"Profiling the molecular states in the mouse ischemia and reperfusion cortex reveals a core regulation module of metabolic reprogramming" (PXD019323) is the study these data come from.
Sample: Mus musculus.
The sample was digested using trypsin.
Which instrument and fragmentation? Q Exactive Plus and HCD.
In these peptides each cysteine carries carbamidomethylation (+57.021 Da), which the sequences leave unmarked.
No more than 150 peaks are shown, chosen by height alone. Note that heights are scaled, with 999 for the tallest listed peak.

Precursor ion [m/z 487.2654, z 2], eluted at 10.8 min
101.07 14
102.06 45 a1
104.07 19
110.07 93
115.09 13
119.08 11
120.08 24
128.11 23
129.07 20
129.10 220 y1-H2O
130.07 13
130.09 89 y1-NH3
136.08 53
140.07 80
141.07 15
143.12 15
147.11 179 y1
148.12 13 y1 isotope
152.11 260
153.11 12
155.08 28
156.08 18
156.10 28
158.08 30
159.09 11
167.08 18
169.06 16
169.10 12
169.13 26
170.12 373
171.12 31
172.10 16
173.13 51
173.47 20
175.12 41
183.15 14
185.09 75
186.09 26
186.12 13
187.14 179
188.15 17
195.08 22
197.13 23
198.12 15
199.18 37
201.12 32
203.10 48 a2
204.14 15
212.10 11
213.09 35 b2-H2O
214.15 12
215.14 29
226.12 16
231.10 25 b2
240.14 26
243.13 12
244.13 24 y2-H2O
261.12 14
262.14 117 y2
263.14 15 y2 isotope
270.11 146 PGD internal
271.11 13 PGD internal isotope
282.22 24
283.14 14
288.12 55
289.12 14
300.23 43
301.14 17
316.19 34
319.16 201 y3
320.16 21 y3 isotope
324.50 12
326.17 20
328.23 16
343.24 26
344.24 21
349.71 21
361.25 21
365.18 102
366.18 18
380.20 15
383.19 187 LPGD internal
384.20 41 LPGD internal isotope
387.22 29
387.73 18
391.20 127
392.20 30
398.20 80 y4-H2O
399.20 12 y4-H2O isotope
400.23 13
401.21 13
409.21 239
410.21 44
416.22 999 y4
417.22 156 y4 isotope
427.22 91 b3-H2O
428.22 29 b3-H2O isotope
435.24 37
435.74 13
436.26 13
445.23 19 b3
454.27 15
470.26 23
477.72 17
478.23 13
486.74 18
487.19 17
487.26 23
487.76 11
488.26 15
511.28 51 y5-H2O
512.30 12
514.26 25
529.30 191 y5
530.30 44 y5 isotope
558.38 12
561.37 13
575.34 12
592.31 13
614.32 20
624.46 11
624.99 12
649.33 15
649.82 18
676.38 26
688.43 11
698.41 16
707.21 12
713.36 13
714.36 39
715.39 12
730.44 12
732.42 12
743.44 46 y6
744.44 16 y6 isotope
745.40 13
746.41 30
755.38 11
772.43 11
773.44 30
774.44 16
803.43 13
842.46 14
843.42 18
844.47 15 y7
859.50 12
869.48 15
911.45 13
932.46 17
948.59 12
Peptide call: ETK[hydroxyisobutyryl]LPGDK
How sure: highly likely, 90%
Modified residues: hydroxyisobutyrylation on K3
Chemical formula: C42H72N10O16
Matched intensity: 46%
Bond coverage: 7 of 7
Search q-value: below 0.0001
Taxon: Mus musculus
Measured neutral mass: 972.516 Da